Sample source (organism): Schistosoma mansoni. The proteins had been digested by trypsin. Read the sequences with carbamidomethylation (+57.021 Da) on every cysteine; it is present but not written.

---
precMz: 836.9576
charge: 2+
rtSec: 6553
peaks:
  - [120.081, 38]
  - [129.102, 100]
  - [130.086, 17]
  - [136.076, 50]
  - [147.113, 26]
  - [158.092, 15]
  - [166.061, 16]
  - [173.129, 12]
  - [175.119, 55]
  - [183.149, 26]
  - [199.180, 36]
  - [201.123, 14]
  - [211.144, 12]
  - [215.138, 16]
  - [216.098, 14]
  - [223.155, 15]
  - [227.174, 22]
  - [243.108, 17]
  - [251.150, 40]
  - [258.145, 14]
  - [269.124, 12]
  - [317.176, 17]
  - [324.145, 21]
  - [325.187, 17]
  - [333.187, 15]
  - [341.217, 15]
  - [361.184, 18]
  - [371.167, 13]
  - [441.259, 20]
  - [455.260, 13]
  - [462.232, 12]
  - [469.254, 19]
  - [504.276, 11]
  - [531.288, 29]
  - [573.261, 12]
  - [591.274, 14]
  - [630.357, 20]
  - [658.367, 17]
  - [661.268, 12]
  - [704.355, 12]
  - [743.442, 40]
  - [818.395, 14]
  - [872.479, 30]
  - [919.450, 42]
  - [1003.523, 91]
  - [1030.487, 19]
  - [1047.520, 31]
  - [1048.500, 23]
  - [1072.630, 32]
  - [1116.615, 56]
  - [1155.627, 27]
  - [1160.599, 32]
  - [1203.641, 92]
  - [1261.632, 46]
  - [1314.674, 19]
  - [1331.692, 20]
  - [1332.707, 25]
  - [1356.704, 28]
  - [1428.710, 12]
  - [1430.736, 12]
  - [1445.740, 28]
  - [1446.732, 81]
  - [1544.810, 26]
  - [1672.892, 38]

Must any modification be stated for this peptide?
No modifications to list.

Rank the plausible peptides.
KVNQSLMELVAVGER [99%]

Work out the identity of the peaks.
1203.641 -> y11, 1003.523 -> y9, 1116.615 -> y10, 175.119 -> y1, 743.442 -> y7, 872.479 -> y8, 531.288 -> y5, 1445.740 -> y13, 1544.810 -> y14, 1332.707 -> y12 13C, 630.357 -> y6, 1331.692 -> y12, 1314.674 -> y12-NH3, 361.184 -> y3, 325.187 -> b3-NH3, 158.092 -> y1-NH3, 211.144 -> b2-NH3, 1428.710 -> y13-NH3

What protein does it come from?
Ferritin-1 heavy chain (SCM-1, P25319), residues 105 to 119.

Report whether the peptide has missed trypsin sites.
Cleavage was missed after K1, for a total of 1.

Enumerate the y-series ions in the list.
y1, y3, y5, y6, y7, y8, y9, y10, y11, y12, y13 and y14.